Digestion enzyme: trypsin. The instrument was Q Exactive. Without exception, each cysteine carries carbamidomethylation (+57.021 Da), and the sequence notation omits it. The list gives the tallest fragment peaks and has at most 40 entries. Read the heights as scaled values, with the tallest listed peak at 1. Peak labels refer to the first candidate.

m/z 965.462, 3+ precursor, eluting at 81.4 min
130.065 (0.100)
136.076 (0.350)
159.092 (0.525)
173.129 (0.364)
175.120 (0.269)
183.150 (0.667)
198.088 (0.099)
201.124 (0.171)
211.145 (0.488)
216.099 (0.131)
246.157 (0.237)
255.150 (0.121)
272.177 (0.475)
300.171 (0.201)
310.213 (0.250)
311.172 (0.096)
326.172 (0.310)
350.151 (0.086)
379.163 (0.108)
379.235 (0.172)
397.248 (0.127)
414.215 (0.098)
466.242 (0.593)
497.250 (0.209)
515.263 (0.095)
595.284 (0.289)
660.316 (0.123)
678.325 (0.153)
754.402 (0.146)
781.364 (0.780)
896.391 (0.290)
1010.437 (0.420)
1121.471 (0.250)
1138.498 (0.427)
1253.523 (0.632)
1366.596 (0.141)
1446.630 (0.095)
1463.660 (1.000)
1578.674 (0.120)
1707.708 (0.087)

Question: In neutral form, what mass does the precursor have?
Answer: 2893.364 Da, found by subtracting 1.00728 from the m/z and multiplying the difference by 3.

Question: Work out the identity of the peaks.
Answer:
  175.120 y(1)
  246.157 y(2)
  466.242 y(4)
  595.284 y(5)
  781.364 y(6)
  896.391 y(7)
  1010.437 y(8)
  1138.498 y(9)
  1253.523 y(10)
  1366.596 y(11)
  1463.660 y(12)
  1578.674 y(13)
  300.171 b(2)
  414.215 b(3)
  515.263 b(4)
  678.325 b(5)
  1121.471 y(9)-NH3
  1446.630 y(12)-NH3
  497.250 b(4)-H2O
  660.316 b(5)-H2O
  272.177 a(2)
  173.129 internal SI-CO
  183.150 internal PI-CO
  198.088 internal NT-H2O
  201.124 internal SI
  211.145 internal PI
  216.099 internal NT
  310.213 internal PIV
  326.172 internal DPL
  379.163 internal NTY
  397.248 internal PIVS
  136.076 imm. Y
  159.092 imm. W

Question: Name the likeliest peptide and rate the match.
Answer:
1. WINTYPIVSIEDPLDQNDWEGYAR (0.99)